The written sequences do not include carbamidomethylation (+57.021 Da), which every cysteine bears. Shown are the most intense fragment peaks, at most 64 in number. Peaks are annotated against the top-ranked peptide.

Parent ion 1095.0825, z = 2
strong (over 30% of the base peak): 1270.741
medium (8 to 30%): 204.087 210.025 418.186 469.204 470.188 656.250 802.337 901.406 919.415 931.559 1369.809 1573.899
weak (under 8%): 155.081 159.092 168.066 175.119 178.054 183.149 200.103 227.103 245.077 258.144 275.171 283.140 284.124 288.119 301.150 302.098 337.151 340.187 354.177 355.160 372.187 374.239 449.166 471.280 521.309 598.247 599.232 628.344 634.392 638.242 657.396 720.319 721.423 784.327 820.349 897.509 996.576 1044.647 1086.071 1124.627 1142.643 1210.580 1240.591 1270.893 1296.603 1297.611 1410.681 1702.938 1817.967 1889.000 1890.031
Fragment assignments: 1270.741 y11, 931.559 y8, 1369.809 y12, 656.250 b7-NH3, 901.406 b9-H2O, 469.204 b5-H2O, 470.188 b5-NH3, 1573.899 y14, 919.415 b9, 802.337 b8-H2O, 284.124 b3-NH3, 288.119 int TAD, 521.309 y4, 258.144 y2-NH3, 820.349 b8, 200.103 b2, 1044.647 y9, 227.103 int PE, 302.098 int DEG, 301.150 b3, 721.423 y6, 354.177 b4-H2O, 275.171 y2, 374.239 y3, 245.077 int DE, 283.140 b3-H2O, 340.187 int PEL, 1240.591 b12-H2O, 1086.071 precursor-H2O++, 599.232 b6-NH3, 1889.000 y17, 1817.967 y16, 598.247 b6-H2O, 634.392 y5, 355.160 b4-NH3, 449.166 int DEGF, 372.187 b4, 657.396 int PLSLFV, 1702.938 y15
Sequence: QATADEGFVPELPLSLFVQK, 99%
Molecular formula: C101H157N23O31
Theoretical neutral mass: 2188.1416 Da
Explained intensity: 77%
Protein's organism: Porites lobata
Observed mass: 2188.150 Da

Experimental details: Species sampled: Porites lobata. Sample details: material: coral fragment; extract: host S9 post-mitochondrial protein fraction, tryptic digest. The peptides result from digestion with trypsin. Acquired on Q Exactive with HCD.